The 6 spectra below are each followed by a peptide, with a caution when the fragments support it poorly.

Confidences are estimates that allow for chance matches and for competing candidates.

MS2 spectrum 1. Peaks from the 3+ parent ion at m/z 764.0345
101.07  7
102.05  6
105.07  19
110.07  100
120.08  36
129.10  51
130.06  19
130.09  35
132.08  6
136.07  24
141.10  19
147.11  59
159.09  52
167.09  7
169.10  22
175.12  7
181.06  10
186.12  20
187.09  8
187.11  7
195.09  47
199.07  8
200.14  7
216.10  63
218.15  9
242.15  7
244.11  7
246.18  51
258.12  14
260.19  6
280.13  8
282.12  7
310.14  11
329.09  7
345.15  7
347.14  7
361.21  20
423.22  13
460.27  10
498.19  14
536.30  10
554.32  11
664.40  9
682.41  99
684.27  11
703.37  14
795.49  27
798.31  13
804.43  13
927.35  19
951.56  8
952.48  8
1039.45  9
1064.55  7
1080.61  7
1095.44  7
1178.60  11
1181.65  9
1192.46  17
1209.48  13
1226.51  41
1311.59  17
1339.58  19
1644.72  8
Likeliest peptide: HGSSEWNEK(+57.02)NLFTGWVDVK, 75%
Fragment ions:
  102.05 immonium E
  110.07 immonium H
  120.08 immonium F
  129.10 y_1-H2O
  130.09 y_1-NH3
  147.11 y_1
  159.09 immonium W
  167.09 a_2
  195.09 b_2
  244.11 internal GW
  246.18 y_2
  282.12 b_3
  345.15 internal TGW
  361.21 y_3
  460.27 y_4
  498.19 b_5
  684.27 b_6
  703.37 y_6
  798.31 b_7
  804.43 y_7
  927.35 b_8
  952.48 y_15-H2O²⁺
  1064.55 y_9
  1095.44 b_9-NH3
  1178.60 y_10
  1209.48 b_10-NH3
  1226.51 b_10
  1311.59 a_11
  1339.58 b_11
  1644.72 b_14

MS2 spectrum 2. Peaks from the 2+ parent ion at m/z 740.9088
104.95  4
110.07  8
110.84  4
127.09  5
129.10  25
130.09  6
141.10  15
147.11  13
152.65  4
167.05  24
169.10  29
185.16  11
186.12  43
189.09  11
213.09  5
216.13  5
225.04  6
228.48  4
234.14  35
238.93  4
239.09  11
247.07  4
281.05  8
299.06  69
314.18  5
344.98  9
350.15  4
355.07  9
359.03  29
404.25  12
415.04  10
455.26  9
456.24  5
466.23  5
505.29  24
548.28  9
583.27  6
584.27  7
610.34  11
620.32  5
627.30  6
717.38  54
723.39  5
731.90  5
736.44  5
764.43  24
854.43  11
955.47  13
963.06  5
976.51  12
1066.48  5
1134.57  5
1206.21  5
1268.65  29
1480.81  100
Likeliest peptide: VLK(+57.02)QTHPDTGISK, 75%
Fragment ions:
  110.07 immonium H
  129.10 y_1-H2O
  130.09 y_1-NH3
  147.11 y_1
  185.16 a_2
  216.13 y_2-H2O
  234.14 y_2
  404.25 y_4
  505.29 y_5
  610.34 b_5-NH3
  620.32 y_6
  717.38 y_7
  731.90 precursor-H2O²⁺
  736.44 a_6
  764.43 b_6
  854.43 y_8
  955.47 y_9
  976.51 b_8
  1134.57 b_10
  1268.65 y_11
  1480.81 precursor

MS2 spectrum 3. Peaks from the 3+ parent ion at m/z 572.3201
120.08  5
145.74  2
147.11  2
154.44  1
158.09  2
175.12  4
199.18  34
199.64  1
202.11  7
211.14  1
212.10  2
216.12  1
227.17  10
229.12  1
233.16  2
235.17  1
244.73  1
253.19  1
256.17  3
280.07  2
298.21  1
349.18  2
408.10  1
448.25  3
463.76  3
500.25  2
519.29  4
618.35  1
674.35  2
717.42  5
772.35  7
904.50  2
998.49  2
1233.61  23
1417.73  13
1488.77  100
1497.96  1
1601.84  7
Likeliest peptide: IIAAIPNPADVVAVSSR + a sodium ion in place of a proton (+21.982 Da) (site open), 90%
Protein match: Small ribosomal subunit protein uS2 (RPS0, A0AAV5QVG1)
Fragment ions:
  158.09 y_1-NH3
  175.12 y_1
  199.18 a_2
  211.14 internal IP
  212.10 internal PN
  227.17 b_2
  256.17 internal IAA
  298.21 b_3
  349.18 y_3
  448.25 y_4
  519.29 y_5
  618.35 y_6
  717.42 y_7
  1233.61 y_12
  1417.73 y_14
  1488.77 y_15
  1601.84 y_16

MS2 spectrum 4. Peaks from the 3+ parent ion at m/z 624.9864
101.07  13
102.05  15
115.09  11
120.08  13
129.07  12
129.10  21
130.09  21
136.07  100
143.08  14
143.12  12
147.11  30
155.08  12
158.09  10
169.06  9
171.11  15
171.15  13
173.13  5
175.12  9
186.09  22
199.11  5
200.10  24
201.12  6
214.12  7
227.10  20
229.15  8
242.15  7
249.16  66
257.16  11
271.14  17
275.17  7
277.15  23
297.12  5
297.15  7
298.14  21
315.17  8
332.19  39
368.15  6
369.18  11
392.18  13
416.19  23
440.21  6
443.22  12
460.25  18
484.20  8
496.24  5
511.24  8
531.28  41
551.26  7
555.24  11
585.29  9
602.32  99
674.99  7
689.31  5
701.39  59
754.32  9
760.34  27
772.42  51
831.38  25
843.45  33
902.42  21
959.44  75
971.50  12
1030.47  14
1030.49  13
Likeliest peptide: YLDPEAAAAGAAAVAAQGQK, 99%
Modifications: none; Protein match: phosphoglycerate mutase (2,3-diphosphoglycerate-dependent) (DASC09_027150, A0AAV5QM16)
Fragment ions:
  101.07 immonium Q
  102.05 immonium E
  115.09 internal AA-CO
  129.07 internal AG
  129.10 y_1-H2O
  130.09 y_1-NH3
  136.07 immonium Y
  143.08 internal AA
  143.12 internal AV-CO
  147.11 y_1
  158.09 internal QG-CO
  171.11 internal AV
  186.09 internal QG
  199.11 internal PE-CO
  200.10 internal AQ
  214.12 internal AAA
  227.10 internal PE
  242.15 internal AAV
  249.16 a_2
  257.16 y_2-H2O
  271.14 internal AAQ
  275.17 y_2
  277.15 b_2
  298.14 internal PEA
  315.17 y_3-NH3
  332.19 y_3
  369.18 internal PEAA
  392.18 b_3
  440.21 internal PEAAA
  443.22 y_4-NH3
  460.25 y_4
  531.28 y_5
  585.29 y_6-NH3
  602.32 y_6
  689.31 b_6
  701.39 y_7
  760.34 b_7
  772.42 y_8
  831.38 b_8
  843.45 y_9
  902.42 b_9
  959.44 b_10
  971.50 y_11
  1030.49 b_11

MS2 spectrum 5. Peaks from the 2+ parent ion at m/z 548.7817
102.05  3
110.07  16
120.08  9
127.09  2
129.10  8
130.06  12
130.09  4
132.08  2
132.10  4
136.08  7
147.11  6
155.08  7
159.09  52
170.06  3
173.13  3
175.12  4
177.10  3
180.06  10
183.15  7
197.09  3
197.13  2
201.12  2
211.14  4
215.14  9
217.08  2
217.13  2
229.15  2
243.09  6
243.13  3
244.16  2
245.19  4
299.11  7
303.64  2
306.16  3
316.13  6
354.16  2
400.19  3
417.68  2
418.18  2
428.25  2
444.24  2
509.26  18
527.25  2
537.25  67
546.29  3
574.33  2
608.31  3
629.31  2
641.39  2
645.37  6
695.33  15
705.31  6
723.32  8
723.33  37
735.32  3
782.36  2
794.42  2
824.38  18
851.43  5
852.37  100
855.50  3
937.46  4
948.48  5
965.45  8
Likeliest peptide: RGEGHWEIL, 90%
Modifications: none; Protein match: Plasma membrane ATPase (DASC09_048750, A0AAV5QTI6)
Fragment ions:
  102.05 immonium E
  110.07 immonium H
  132.10 y_1
  159.09 immonium W
  215.14 internal EI-CO
  243.13 internal EI
  245.19 y_2
  316.13 internal WE
  400.19 b_4
  417.68 b_7-H2O²⁺
  418.18 b_7-NH3²⁺
  509.26 a_5
  537.25 b_5
  695.33 a_6
  723.33 b_6
  824.38 a_7
  852.37 b_7
  937.46 a_8
  965.45 b_8

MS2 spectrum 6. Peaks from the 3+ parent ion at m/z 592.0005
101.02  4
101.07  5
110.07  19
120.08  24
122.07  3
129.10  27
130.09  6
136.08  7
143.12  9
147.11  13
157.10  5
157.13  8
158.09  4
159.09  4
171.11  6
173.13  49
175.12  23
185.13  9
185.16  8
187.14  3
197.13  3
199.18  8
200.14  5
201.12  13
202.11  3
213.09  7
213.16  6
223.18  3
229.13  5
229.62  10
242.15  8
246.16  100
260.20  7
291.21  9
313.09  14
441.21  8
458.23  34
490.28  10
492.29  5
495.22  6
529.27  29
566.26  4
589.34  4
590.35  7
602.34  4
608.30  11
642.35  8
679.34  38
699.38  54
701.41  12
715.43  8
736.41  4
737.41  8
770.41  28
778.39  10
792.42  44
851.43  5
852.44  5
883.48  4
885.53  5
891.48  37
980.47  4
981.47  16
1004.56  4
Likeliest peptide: unidentified

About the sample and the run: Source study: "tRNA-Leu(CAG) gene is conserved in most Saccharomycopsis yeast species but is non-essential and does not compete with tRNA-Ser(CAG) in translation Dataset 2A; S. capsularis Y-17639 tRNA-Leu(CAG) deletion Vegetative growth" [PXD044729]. Sample: Saccharomycopsis capsularis. Enzyme: trypsin. The measurements were made on Q Exactive. Multiply charged fragments may be listed at their singly charged m/z, since the data were charge-deconvoluted.